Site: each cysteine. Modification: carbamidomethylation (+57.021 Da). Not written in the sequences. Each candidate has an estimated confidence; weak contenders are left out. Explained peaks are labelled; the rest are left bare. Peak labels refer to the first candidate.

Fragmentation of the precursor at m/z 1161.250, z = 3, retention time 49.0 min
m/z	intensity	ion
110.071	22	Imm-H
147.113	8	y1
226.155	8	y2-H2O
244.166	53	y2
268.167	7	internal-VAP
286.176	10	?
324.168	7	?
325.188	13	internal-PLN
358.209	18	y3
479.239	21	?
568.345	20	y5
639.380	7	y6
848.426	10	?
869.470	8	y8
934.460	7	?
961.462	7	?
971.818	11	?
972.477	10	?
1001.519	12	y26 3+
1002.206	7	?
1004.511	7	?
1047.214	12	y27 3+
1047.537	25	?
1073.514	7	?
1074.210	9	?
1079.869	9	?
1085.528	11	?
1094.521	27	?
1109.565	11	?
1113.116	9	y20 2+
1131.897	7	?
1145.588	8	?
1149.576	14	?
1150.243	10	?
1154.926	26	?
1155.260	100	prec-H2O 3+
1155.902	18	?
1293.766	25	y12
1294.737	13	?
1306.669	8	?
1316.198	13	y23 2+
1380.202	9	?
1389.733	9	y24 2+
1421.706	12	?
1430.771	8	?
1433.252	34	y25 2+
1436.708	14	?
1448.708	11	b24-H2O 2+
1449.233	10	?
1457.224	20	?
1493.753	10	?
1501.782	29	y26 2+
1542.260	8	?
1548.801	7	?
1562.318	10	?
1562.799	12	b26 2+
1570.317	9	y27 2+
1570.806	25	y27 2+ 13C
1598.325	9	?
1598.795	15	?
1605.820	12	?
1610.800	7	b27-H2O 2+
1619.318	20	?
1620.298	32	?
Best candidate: (carb)-IWHHSFYNELRVAPEEHPTLLTEAPLNPK
Confidence in the match: 0.90
Runners-up: none close
Modifications: carbamylation on the N-terminus
Calculated mass: 3480.7579 Da
Intensity explained: 49%
Measured neutral mass: 3480.728 Da
Residues the ladder does not order: I1-W2, Y7-E9, L10-H17, P18-L21, T22-E23, P25-L26

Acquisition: Sample origin: Homo sapiens. Proteolysis: trypsin. How were the ions fragmented? By HCD.